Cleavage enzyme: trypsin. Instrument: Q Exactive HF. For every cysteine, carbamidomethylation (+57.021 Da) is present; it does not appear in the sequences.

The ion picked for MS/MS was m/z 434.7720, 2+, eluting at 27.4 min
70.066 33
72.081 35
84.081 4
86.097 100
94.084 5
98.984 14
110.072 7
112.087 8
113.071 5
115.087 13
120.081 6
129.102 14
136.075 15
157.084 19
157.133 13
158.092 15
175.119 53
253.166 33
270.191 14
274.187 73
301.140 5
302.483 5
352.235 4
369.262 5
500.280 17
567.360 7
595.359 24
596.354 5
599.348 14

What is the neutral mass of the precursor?
867.529 Da, the result of (m/z minus 1.00728) times 2.

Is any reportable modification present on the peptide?
None.

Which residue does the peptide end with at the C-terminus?
It is arginine (R).

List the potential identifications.
1) IRVPEVR | 0.98

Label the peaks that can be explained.
immonium P = 70.066, immonium V = 72.081, immonium L/I = 86.097, immonium R-NH3 = 112.087, y1-NH3 = 158.092, y1 = 175.119, b2-NH3 = 253.166, b2 = 270.191, y2 = 274.187, b3-NH3 = 352.235, b3 = 369.262, y4 = 500.280, a5 = 567.360, b5 = 595.359, y5 = 599.348

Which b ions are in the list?
b2, b3 and b5.

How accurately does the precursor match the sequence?
Calc. m/z 434.7718, error +0.5 ppm.

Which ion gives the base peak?
That's immonium L/I at m/z 86.097, in other words the immonium ion of leucine or isoleucine.